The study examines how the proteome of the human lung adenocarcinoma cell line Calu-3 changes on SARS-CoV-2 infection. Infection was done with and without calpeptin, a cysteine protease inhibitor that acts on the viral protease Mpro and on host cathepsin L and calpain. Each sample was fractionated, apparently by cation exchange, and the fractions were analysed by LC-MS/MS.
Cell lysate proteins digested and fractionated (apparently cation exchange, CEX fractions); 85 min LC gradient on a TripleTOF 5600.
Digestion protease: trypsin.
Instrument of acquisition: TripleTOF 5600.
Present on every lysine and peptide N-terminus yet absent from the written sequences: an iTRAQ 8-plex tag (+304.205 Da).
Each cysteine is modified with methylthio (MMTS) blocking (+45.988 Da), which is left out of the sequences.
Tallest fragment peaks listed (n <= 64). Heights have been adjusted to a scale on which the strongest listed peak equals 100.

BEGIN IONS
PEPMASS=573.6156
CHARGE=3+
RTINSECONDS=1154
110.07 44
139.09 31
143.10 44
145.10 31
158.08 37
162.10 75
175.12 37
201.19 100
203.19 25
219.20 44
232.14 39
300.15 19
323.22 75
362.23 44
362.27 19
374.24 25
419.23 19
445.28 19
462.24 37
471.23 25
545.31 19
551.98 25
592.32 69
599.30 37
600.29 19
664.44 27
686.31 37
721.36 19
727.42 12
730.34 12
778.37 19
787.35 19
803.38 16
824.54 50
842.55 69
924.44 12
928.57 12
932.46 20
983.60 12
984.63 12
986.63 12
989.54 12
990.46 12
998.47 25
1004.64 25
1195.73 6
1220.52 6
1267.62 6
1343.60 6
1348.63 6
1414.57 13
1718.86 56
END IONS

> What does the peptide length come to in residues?
The peptide is 14 residues long.

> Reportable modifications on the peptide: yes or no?
No modification to report.

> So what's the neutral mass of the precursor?
With 1.00728 as the proton mass, (m/z − 1.00728) × 3 = 1717.825 Da.

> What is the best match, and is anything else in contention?
GTEEGPGTSHTEGR, probability 99%

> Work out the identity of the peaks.
232.14 -> y2, 599.30 -> y5, 300.15 -> y5²⁺, 471.23 -> y9²⁺, 998.47 -> y10, 362.23 -> b1, 592.32 -> b3, 721.36 -> b4, 932.46 -> b7, 110.07 -> Imm-H

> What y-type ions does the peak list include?
y2, y5, y9 and y10.

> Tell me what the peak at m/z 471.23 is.
Peak at m/z 471.23, assigned y9²⁺: the last 9 residues (PGTSHTEGR), charge 2+.

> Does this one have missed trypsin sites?
Missed sites: 0.